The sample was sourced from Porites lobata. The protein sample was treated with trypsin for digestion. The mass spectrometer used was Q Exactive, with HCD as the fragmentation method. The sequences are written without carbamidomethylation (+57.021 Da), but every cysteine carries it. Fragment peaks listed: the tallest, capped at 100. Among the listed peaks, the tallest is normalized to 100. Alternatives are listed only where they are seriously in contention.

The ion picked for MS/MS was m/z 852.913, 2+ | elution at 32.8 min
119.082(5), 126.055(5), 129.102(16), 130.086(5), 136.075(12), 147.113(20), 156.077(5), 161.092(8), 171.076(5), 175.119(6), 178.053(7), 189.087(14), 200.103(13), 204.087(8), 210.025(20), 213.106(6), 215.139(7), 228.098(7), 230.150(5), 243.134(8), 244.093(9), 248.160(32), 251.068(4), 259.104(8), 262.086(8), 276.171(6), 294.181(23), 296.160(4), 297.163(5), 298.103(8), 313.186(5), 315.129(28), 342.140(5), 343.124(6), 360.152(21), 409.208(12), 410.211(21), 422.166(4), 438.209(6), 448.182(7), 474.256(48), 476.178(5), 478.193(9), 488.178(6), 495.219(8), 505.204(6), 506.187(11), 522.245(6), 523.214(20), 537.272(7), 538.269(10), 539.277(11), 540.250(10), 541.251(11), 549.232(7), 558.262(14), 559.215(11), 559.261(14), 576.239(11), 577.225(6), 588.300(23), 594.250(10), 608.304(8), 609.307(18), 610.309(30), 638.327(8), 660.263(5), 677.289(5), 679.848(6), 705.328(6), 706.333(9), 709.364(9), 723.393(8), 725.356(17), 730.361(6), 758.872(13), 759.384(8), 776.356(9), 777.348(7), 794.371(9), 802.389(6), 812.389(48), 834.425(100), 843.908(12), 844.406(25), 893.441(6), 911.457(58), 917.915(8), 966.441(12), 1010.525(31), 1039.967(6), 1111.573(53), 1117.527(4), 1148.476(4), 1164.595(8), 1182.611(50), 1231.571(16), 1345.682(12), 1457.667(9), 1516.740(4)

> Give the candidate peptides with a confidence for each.
TSGNYATVVSHNPETK - 0.99

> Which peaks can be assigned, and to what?
  147.113 y1
  248.160 y2
  474.256 y4
  588.300 y5
  725.356 y6
  812.389 y7
  911.457 y8
  1010.525 y9
  1111.573 y10
  1182.611 y11
  1345.682 y12
  730.361 y13 2+
  1516.740 y14
  758.872 y14 2+
  802.389 y15 2+
  189.087 b2
  360.152 b4
  523.214 b5
  594.250 b6
  794.371 b8
  893.441 b9
  1117.527 b11
  559.261 b11 2+
  1231.571 b12
  1457.667 b14
  129.102 y1-H2O
  130.086 y1-NH3
  230.150 y2-H2O
  1164.595 y11-H2O
  171.076 b2-H2O
  228.098 b3-H2O
  342.140 b4-H2O
  343.124 b4-NH3
  505.204 b5-H2O
  506.187 b5-NH3
  576.239 b6-H2O
  577.225 b6-NH3
  677.289 b7-H2O
  776.356 b8-H2O
  777.348 b8-NH3
  161.092 a2
  495.219 a5
  843.908 precursor-H2O 2+
  844.406 precursor-NH3 2+
  259.104 internal-SGN
  422.166 internal-SGNY
  438.209 internal-VSHN
  136.075 Y immonium